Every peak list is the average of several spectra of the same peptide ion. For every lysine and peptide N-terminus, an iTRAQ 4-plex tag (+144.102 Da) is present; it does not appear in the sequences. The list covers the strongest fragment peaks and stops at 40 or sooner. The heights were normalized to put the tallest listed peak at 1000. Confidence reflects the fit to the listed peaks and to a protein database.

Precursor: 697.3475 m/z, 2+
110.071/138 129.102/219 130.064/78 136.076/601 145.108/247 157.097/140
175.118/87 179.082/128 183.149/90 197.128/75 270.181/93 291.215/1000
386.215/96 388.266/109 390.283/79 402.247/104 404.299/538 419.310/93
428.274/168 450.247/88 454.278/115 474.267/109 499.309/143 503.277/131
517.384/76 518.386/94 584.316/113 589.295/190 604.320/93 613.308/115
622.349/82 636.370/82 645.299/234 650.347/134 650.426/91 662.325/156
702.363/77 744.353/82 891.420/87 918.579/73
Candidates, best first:
1. LMNFMYFQR	99%
Calculated mass: 1392.6804 Da | Matched intensity: 26% | Bonds covered: 5 of 8 | Order not fixed by the main ion series: L1-N3, F7-Q8
Fragment annotation:
175.118	y1
450.247	y3
613.308	y4
744.353	y5
891.420	y6
503.277	b3
650.347	b4
622.349	a4
136.076	Y immonium
145.108	tag ion

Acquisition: The specimen is from Plasmodium falciparum. For these spectra the fragmentation method was HCD.